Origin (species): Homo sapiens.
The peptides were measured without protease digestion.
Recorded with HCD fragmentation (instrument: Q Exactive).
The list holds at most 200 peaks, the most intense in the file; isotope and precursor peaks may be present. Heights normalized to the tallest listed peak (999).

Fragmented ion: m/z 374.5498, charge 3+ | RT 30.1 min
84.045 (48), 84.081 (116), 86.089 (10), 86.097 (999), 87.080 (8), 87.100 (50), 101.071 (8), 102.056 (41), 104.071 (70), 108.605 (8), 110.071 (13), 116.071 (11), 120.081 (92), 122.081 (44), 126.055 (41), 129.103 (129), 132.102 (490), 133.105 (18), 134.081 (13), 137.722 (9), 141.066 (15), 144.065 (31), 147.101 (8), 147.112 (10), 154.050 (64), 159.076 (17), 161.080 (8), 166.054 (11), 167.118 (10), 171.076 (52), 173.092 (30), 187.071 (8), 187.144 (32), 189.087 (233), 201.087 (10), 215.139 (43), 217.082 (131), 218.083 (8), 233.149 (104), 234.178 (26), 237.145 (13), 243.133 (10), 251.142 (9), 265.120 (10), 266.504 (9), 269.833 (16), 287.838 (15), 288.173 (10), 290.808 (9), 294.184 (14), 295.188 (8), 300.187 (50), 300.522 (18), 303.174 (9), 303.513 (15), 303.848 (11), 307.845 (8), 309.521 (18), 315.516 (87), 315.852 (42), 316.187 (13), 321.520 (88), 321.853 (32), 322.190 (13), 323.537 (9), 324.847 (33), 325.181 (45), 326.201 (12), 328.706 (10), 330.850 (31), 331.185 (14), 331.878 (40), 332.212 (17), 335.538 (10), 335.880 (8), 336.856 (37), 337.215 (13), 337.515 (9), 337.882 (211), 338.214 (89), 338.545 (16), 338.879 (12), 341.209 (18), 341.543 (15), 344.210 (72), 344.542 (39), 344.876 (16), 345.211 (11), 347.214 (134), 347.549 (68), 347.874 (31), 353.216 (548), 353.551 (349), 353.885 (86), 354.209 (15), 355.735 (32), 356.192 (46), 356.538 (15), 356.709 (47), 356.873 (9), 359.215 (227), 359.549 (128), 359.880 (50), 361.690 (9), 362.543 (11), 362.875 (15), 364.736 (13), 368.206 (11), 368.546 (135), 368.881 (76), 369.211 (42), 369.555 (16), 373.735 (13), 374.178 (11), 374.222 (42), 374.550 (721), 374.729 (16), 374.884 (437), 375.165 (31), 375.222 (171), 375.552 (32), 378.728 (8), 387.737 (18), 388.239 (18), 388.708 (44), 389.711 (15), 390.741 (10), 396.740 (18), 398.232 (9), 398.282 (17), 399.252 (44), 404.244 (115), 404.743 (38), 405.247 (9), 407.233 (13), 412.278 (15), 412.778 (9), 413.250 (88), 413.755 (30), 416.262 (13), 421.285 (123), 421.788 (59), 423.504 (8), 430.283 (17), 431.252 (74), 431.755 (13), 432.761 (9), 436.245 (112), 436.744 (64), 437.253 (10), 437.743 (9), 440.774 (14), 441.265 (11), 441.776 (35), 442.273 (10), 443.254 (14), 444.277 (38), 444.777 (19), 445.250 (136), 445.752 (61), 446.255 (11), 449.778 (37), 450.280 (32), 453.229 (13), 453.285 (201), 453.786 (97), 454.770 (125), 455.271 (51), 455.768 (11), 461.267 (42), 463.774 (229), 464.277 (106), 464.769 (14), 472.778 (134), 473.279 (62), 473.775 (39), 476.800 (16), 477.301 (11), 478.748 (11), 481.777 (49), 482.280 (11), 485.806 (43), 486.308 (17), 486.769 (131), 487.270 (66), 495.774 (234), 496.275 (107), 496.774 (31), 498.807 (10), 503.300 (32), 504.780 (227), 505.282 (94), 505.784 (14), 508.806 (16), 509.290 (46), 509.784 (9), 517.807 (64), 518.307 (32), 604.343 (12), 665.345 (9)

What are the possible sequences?
SEKRM(ox)KLTL (prob. 99%)

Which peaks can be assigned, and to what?
imm E-H2O at 84.045, imm K-NH3 at 84.081, imm L/I at 86.097, imm L/I iso1 at 87.100, imm E at 102.056, y1 at 132.102, y1 iso1 at 133.105, b3^2 at 173.092, a2 at 189.087, y2-H2O at 215.139, b2 at 217.082, b2 iso1 at 218.083, y2 at 233.149, b4^2 at 251.142, precursor-CH4SO^3 at 353.216, precursor-CH4SO^3 iso1 at 353.551, precursor-CH4SO^3 iso2 at 353.885, precursor-H2O^3 at 368.546, precursor-H2O^3 iso1 at 368.881, precursor^3 at 374.550, precursor^3 iso1 at 374.884, precursor^3 iso2 at 375.222, b6^2 at 388.708, y7-CH4SO^2 at 421.285, y7-CH4SO^2 iso1 at 421.788, b7-H2O^2 at 436.245, b7-H2O^2 iso1 at 436.744, y7-H2O^2 at 444.277, y7-H2O^2 iso1 at 444.777, b7^2 at 445.250, b7^2 iso1 at 445.752, b7^2 iso2 at 446.255, y7^2 at 453.285, y7^2 iso1 at 453.786, y8-CH4SO^2 at 485.806, y8-CH4SO^2 iso1 at 486.308, b8-H2O^2 at 486.769, b8-H2O^2 iso1 at 487.270, b8^2 at 495.774, b8^2 iso1 at 496.275, b8^2 iso2 at 496.774, y8-NH3^2 at 509.290, y8^2 at 517.807, y8^2 iso1 at 518.307, y5-NH3 at 604.343

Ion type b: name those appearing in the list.
b2, b3, b4, b6, b7 and b8.